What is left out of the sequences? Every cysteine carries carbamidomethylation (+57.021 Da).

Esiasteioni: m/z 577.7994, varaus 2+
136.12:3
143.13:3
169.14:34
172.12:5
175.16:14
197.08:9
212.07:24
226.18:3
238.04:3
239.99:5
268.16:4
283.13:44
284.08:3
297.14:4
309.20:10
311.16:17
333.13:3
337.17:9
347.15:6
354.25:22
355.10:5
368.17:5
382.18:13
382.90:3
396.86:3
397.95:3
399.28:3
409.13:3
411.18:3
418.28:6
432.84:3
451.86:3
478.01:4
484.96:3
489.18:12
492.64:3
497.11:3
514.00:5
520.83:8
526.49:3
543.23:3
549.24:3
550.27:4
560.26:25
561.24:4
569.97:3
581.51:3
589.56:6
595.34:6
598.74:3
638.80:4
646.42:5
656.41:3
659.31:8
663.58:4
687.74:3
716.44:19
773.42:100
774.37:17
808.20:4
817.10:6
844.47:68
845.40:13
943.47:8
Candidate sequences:
1. GGPVAGGVAAAGDR (prob. 99%)
Mods: none
Elemental formula: C47H79N17O17
Intensity explained: 69%
Bond coverage: 12 of 13
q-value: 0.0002
Observed mass: 1153.584 Da
Ion assignments:
175.16,y1+ +R
347.15,y3+ +GD
418.28,y4+ +A
489.18,y5+ +A
560.26,y6+ +A
659.31,y7+ +V
716.44,y8+ +G
773.42,y9+ +G
844.47,y10+ +A
943.47,y11+ +V
520.83,y12++ +P
549.24,y13++ +G
212.07,b3+ +GGP
311.16,b4+ +V
382.18,b5+ +A
595.34,b8+ +GGV
543.23,y6-NH3+
283.13,a4+
354.25,a5+
411.18,a6+
561.24,y6+ M+1
774.37,y9+ M+1
845.40,y10+ M+1

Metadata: Species in the dataset: Rhizobium sp. Leaf68 and Sphingomonas sp. Leaf257. Digestion enzyme: trypsin. Precursors were fragmented using HCD; instrument: Orbitrap Fusion. Fragments were measured at unit resolution, so match them within 0.5 m/z.